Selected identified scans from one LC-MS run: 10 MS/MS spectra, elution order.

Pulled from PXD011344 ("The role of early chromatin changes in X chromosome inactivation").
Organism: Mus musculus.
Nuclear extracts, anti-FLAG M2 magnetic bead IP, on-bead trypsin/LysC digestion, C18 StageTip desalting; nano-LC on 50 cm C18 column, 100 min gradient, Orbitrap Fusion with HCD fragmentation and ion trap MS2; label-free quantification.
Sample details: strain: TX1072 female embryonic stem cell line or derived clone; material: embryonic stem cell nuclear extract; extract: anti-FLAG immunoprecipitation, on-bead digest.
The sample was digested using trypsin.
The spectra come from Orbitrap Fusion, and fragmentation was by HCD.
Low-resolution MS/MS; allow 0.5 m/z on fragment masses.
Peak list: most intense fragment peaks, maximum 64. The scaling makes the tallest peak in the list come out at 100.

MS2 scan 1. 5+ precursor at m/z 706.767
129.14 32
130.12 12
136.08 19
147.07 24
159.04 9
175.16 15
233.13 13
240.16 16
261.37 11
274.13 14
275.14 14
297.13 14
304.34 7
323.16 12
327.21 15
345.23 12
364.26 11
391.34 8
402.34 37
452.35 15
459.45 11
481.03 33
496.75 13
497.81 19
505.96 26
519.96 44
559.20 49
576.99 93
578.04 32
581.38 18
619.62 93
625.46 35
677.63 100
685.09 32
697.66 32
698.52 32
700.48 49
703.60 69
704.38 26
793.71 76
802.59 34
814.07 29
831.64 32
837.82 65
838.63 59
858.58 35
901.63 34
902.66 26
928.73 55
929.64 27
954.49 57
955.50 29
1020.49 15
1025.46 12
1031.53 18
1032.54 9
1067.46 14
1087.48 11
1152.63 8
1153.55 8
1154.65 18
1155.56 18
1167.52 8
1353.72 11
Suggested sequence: GPLRQTFTHNPLLQHDPSHPPKAPNSNNSSIK
Probability correct: 0.99
Modifications: none
Matched intensity: 49%
Backbone bonds with an ion: 11 of 31
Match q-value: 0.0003
Source protein: Mitochondrial inner membrane protein OXA1L (Oxa1l, Q8BGA9)
Residues: 390-421
Fragment matches: 129.14 (y1-H2O) | 147.07 (y1) | 240.16 (a3) | 327.21 (b6^2) | 481.03 (y9^2) | 519.96 (b9^2) | 559.20 (y16^3) | 576.99 (b10^2) | 619.62 (b16^3) | 625.46 (b11^2) | 677.63 (y13^2) | 793.71 (y22^3) | 802.59 (b14^2) | 831.64 (y23^3) | 837.82 (y16^2) | 901.63 (b8) | 928.73 (b16^2) | 1020.49 (b18^2 or b9-H2O) | 1031.53 (y10) | 1032.54 (y10 M+1) | 1152.63 (b10) | 1353.72 (y13)

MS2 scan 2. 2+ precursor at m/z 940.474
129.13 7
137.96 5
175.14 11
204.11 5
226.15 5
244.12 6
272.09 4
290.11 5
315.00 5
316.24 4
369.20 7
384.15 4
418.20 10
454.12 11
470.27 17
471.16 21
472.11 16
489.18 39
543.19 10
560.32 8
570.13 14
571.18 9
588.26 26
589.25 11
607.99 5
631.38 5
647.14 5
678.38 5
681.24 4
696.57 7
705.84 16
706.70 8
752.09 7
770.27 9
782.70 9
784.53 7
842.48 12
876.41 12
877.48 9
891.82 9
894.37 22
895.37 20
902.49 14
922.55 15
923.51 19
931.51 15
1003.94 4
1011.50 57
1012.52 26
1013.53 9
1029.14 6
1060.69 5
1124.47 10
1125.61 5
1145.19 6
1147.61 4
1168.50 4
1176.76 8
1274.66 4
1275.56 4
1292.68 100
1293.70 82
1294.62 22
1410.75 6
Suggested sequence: SSDQAVPAIPTSNSYSKK
Probability correct: 0.90
Modifications: none
Matched intensity: 54%
Backbone bonds with an ion: 7 of 17
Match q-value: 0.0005
Source protein: Serine/threonine-protein kinase MARK2 (Mark2, Q05512)
Residues: 408-425
Fragment matches: 129.13 (y1-H2O) | 175.14 (b2) | 272.09 (b3-H2O) | 290.11 (b3) | 418.20 (b4) | 471.16 (b5-H2O) | 489.18 (b5) | 560.32 (a6) | 570.13 (b6-H2O) | 588.26 (b6) | 589.25 (b6 M+1) | 696.57 (y13^2) | 931.51 (precursor-H2O^2) | 1011.50 (y9) | 1012.52 (y9 M+1) | 1124.47 (y10) | 1125.61 (y10 M+1) | 1274.66 (y12-H2O) | 1275.56 (y12-NH3) | 1292.68 (y12) | 1293.70 (y12 M+1)

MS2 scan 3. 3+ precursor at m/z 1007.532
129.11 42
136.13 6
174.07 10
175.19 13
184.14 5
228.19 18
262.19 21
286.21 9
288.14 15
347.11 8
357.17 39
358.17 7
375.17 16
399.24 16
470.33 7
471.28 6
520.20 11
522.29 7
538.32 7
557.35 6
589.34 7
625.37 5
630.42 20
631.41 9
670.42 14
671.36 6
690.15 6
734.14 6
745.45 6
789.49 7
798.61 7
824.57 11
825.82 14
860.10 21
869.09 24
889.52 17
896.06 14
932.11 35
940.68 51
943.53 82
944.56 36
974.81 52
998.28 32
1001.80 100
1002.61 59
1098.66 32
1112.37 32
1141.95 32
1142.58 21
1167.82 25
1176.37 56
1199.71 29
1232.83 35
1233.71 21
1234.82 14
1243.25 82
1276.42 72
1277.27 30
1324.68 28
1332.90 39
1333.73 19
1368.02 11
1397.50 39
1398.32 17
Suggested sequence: VKELSIQIDDERQHVNDQKDQLTLR
Probability correct: 0.99
Modifications: none
Matched intensity: 51%
Backbone bonds with an ion: 16 of 24
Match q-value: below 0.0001
Source protein: Cingulin (Cgn, P59242)
Residues: 1070-1094
Fragment matches: 175.19 (y1) | 228.19 (b2) | 288.14 (y2) | 357.17 (b3) | 358.17 (b3 M+1) | 470.33 (b4) | 557.35 (b5) | 630.42 (y5) | 631.41 (y5 M+1) | 670.42 (b6) | 671.36 (b6 M+1) | 734.14 (y12^2) | 745.45 (y6) | 798.61 (b7) | 896.06 (b15^2) | 940.68 (y15^2) | 974.81 (y24^3) | 998.28 (y16^2) | 1001.80 (y8) | 1002.61 (y8 M+1) | 1112.37 (y18^2) | 1141.95 (b10) | 1176.37 (y19^2) | 1232.83 (y20^2) | 1276.42 (y21^2) | 1332.90 (y22^2) | 1397.50 (y23^2)

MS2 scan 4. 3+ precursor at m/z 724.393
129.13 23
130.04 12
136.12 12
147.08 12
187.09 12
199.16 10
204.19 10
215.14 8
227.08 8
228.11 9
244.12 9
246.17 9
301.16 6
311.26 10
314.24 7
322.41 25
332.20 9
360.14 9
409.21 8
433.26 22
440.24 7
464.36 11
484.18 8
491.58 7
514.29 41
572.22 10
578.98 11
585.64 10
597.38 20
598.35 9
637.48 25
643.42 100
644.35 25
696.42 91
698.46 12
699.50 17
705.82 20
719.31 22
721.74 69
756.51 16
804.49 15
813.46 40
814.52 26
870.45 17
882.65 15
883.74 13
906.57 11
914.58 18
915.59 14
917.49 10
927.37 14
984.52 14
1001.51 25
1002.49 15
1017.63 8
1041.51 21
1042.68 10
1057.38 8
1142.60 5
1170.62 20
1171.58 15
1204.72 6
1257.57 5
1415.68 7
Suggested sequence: LRTLLTGDGGGESTGLPLTQGK
Probability correct: 0.99
Modifications: none
Matched intensity: 52%
Backbone bonds with an ion: 14 of 21
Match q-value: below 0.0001
Source protein: Myosin phosphatase Rho-interacting protein (Mprip, P97434)
Residues: 875-896
Fragment matches: 129.13 (y1-H2O) | 147.08 (y1) | 187.09 (y2-NH3) | 204.19 (y2) | 314.24 (y3-H2O) | 322.41 (y6^2) | 332.20 (y3) | 433.26 (y4) | 464.36 (b9^2) | 597.38 (b5) | 598.35 (b5 M+1) | 643.42 (y6) | 644.35 (y6 M+1) | 698.46 (b6) | 699.50 (b15-H2O^2) | 756.51 (y7) | 804.49 (b17-H2O^2) | 813.46 (y8) | 814.52 (y8 M+1) | 870.45 (b8) | 914.58 (y9) | 984.52 (b10 or b20^2) | 1001.51 (y10) | 1002.49 (y10 M+1) | 1041.51 (b11) | 1042.68 (b11 M+1) | 1142.60 (a12) | 1170.62 (b12) | 1171.58 (b12 M+1) | 1257.57 (b13) | 1415.68 (b15)

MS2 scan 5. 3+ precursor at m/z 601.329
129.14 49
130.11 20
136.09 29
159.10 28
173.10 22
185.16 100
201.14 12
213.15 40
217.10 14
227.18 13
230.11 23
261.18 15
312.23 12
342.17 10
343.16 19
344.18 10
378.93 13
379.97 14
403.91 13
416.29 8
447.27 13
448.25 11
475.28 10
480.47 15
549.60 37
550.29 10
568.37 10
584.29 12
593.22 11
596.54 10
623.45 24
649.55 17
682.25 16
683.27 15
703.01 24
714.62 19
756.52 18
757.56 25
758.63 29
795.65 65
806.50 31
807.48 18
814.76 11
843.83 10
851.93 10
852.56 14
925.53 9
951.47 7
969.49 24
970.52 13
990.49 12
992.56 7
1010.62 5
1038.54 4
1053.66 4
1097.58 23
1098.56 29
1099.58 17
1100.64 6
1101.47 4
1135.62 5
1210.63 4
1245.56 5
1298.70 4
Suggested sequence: VLYESLKYPSFTLNK
Probability correct: 0.99
Modifications: none
Matched intensity: 45%
Backbone bonds with an ion: 9 of 14
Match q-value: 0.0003
Source protein: NACHT, LRR and PYD domains-containing protein 4F (Nlrp4f, Q66X05)
Residues: 652-666
Fragment matches: 129.14 (y1-H2O) | 136.09 (imm. Y) | 185.16 (a2) | 213.15 (b2) | 261.18 (y2) | 403.91 (y7^2) | 475.28 (y4) | 549.60 (y9^2) | 649.55 (y11^2) | 795.65 (y13^2) | 806.50 (y7) | 807.48 (y7 M+1) | 851.93 (y14^2) | 951.47 (y8-H2O) | 969.49 (y8) | 970.52 (y8 M+1) | 1097.58 (y9) | 1210.63 (y10)

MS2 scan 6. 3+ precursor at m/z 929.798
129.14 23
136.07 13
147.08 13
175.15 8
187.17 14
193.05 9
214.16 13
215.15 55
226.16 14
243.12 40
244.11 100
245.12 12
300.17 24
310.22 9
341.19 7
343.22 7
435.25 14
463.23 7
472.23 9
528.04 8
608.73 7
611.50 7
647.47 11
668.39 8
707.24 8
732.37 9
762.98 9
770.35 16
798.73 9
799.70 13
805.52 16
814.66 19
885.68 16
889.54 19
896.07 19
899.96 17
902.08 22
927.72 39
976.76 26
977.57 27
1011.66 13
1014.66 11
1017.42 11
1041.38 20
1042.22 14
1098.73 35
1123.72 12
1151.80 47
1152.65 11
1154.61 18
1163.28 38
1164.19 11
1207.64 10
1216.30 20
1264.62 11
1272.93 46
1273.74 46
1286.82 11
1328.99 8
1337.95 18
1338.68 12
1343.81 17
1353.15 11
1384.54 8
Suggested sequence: IEGYEDQVLITEHGDLGNGKFLDPK
Probability correct: 0.99
Modifications: none
Matched intensity: 48%
Backbone bonds with an ion: 12 of 24
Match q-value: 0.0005
Source protein: F-actin-capping protein subunit alpha-2 (Capza2, P47754)
Residues: 67-91
Fragment matches: 129.14 (y1-H2O) | 136.07 (imm. Y) | 147.08 (y1) | 215.15 (a2) | 226.16 (y2-H2O) | 243.12 (b2) | 244.11 (y2) | 300.17 (b3) | 310.22 (y5^2) | 341.19 (y3-H2O) | 435.25 (a4) | 463.23 (b4) | 472.23 (y4) | 707.24 (b6) | 805.52 (y15-H2O^2) | 814.66 (y15^2) | 927.72 (y17^2) | 1041.38 (y19^2) | 1098.73 (y20^2) | 1163.28 (y21^2) | 1272.93 (b23^2 or y23^2) | 1337.95 (y24^2)

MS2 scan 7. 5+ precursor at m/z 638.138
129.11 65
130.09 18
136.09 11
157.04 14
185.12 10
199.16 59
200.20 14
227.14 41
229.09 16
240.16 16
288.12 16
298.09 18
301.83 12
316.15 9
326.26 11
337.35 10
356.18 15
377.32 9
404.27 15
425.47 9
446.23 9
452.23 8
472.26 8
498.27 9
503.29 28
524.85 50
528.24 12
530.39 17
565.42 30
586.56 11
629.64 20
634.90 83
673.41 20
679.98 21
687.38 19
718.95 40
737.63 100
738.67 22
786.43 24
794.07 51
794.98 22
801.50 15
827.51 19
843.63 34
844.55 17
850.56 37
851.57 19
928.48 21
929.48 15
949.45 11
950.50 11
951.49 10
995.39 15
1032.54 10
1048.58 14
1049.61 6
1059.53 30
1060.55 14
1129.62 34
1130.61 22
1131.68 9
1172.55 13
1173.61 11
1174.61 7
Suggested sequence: EWLDKIEKEGMQLISEKPETEAVVKEK
Probability correct: 0.99
Modifications: none
Matched intensity: 43%
Backbone bonds with an ion: 13 of 26
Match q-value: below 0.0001
Source protein: Spectrin beta chain, non-erythrocytic 1 (Sptbn1, Q62261)
Residues: 1328-1354
Fragment matches: 129.11 (y1-H2O) | 288.12 (a2) | 298.09 (b2-H2O) | 301.83 (y5^2) | 316.15 (b2) | 404.27 (y3) | 452.23 (y8^2) | 503.29 (y4) | 565.42 (y10^2) | 586.56 (b9^2) | 629.64 (y11^2) | 634.90 (precursor-H2O^5) | 673.41 (y6) | 737.63 (y13^2) | 794.07 (y14^2) | 850.56 (y15^2) | 1032.54 (y9) | 1129.62 (y10) | 1130.61 (y10 M+1)

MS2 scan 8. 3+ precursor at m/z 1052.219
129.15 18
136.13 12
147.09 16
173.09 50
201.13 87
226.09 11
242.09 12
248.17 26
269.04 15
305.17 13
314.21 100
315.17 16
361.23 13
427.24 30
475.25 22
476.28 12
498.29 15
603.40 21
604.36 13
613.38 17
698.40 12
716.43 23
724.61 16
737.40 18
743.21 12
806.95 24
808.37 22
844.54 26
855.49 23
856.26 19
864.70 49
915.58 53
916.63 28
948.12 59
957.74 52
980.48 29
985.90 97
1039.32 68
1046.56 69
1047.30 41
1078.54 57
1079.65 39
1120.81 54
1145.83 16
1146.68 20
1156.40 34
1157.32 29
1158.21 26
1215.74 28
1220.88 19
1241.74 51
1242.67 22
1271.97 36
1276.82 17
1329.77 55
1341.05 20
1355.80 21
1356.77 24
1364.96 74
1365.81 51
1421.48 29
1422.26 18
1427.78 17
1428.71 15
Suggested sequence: SLLLADLDKEEKEKDWYYAQLQNLTK
Probability correct: 0.99
Modifications: none
Matched intensity: 74%
Backbone bonds with an ion: 18 of 25
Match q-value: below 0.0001
Source protein: Adenomatous polyposis coli protein (Apc, Q61315)
Residues: 140-165
Fragment matches: 129.15 (y1-H2O) | 136.13 (imm. Y) | 147.09 (y1) | 173.09 (a2) | 201.13 (b2) | 248.17 (y2) | 314.21 (b3) | 361.23 (y3) | 427.24 (b4) | 475.25 (y4) | 498.29 (b5) | 603.40 (y5) | 613.38 (b6) | 698.40 (y6-H2O or a7) | 716.43 (y6) | 743.21 (b13^2) | 806.95 (b14^2) | 844.54 (y7) | 855.49 (b15-H2O^2) | 864.70 (b15^2) | 915.58 (y8) | 916.63 (y8 M+1) | 948.12 (y23^3) | 957.74 (b16^2) | 985.90 (y24^3) | 1039.32 (b17^2) | 1046.56 (precursor-H2O^3) | 1078.54 (y9) | 1079.65 (y9 M+1) | 1120.81 (b18^2) | 1156.40 (b19^2) | 1241.74 (y10) | 1242.67 (y10 M+1) | 1271.97 (y20^2) | 1276.82 (b21^2) | 1341.05 (b22^2) | 1355.80 (b12 or y22-H2O^2) | 1364.96 (y22^2) | 1421.48 (y23^2) | 1427.78 (y11) | 1428.71 (y11 M+1)

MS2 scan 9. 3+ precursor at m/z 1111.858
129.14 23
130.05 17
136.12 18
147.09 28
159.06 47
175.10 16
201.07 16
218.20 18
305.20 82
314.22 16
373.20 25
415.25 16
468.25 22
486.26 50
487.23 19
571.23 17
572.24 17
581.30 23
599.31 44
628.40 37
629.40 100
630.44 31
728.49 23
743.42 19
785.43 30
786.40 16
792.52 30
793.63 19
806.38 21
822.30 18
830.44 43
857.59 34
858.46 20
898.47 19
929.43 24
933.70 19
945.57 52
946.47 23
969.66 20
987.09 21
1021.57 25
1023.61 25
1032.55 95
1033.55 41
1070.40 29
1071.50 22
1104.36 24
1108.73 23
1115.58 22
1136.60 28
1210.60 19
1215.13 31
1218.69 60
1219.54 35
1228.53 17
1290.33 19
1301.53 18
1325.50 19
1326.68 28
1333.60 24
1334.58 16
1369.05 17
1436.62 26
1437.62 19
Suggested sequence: ATAELIWLNGKEEEELACDWSDSNPNISAK
Probability correct: 0.99
Modifications: none
Matched intensity: 60%
Backbone bonds with an ion: 18 of 29
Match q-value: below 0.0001
Source protein: Microtubule-actin cross-linking factor 1, isoforms 1/2/3/4 (Macf1, Q9QXZ0)
Residues: 689-718
Fragment matches: 129.14 (y1-H2O) | 147.09 (y1) | 159.06 (imm. W) | 218.20 (y2) | 305.20 (y3) | 373.20 (b4) | 468.25 (b5-H2O) | 486.26 (b5) | 487.23 (b5 M+1) | 581.30 (b6-H2O) | 599.31 (b6) | 629.40 (y6) | 630.44 (y6 M+1) | 728.49 (b13^2) | 743.42 (y7) | 785.43 (b7) | 786.40 (b7 M+1) | 830.44 (y8) | 857.59 (b15^2) | 898.47 (b8) | 945.57 (y9) | 946.47 (y9 M+1) | 1032.55 (y10) | 1033.55 (y10 M+1) | 1218.69 (y22^2 or y11) | 1326.68 (b12) | 1333.60 (y12) | 1334.58 (y12 M+1) | 1436.62 (y13) | 1437.62 (y13 M+1)

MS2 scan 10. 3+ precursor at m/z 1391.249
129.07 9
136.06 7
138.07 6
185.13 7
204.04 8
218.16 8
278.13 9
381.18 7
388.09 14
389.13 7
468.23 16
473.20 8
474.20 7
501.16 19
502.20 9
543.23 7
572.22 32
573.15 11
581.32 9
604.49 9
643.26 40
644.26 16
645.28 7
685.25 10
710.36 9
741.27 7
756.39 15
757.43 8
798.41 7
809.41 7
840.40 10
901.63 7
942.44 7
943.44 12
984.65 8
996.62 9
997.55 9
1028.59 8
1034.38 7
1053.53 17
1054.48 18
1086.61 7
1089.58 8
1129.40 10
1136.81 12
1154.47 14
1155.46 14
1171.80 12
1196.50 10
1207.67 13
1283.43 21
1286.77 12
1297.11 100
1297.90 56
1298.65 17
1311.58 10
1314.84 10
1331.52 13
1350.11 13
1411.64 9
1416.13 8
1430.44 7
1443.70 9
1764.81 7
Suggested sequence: TCNCETEDYGEKFDENDVITCFANFETDEVELSYAK
Probability correct: 0.90
Modifications: none
Matched intensity: 19%
Backbone bonds with an ion: 13 of 35
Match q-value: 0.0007
Source protein: Heterogeneous nuclear ribonucleoprotein U (Hnrnpu, Q8VEK3)
Residues: 364-399
Fragment matches: 129.07 (y1-H2O) | 136.06 (imm. Y) | 218.16 (y2) | 381.18 (y3) | 468.23 (y4) | 581.32 (y5) | 710.36 (y6) | 809.41 (y7) | 997.55 (b17^2) | 1053.53 (y9) | 1154.47 (y10) | 1283.43 (y11) | 1314.84 (b23^2) | 1430.44 (y12) | 1764.81 (b15)